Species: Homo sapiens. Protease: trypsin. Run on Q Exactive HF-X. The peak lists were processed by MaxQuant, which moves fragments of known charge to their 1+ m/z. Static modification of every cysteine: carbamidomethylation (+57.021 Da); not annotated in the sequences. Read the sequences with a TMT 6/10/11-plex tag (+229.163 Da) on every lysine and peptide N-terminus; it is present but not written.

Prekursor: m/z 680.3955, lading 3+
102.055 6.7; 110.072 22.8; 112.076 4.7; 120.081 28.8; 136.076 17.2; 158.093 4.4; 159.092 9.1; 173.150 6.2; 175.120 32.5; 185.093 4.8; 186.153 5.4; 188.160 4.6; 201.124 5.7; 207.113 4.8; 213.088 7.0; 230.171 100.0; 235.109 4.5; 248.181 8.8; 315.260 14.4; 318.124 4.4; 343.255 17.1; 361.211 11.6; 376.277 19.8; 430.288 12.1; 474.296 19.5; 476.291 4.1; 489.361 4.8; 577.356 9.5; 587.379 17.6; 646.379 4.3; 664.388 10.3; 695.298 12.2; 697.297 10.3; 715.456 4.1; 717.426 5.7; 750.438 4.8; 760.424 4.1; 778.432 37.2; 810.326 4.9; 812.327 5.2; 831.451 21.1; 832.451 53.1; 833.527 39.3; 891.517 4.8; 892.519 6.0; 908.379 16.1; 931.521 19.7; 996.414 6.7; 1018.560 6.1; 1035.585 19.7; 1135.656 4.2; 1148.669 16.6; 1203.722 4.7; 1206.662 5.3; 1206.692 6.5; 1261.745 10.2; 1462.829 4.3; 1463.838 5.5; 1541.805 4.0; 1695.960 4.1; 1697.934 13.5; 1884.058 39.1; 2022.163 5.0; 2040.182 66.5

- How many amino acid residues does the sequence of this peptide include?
  14 residues.

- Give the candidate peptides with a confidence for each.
  ISFSNIISDMKVAR
Reliability: 99%

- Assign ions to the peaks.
  230.171 intact tag
833.527 y5
778.432 b5
175.120 y1
120.081 immonium F
931.521 y6-17
1035.585 y7
343.255 b1
1148.669 y8
315.260 a1
430.288 b2
664.388 b4
1261.745 y9
577.356 b3
1018.560 y7-17
1463.838 y11 13C
1206.662 b9
891.517 b6
750.438 a5
158.093 y1-17
646.379 b4-18
1462.829 y11
760.424 b5-18

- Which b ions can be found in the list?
  b1, b2, b3, b4, b5, b6 and b9.

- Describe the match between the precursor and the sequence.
  We calculate m/z 680.3956, so the error is -0.2 ppm.

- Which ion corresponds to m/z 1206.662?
  The annotation at m/z 1206.662 is b9, which stands for the first 9 residues (ISFSNIISD), charge 1+.

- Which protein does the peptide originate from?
  Small ribosomal subunit protein mS31 (MRPS31, Q92665), residues 199 to 212.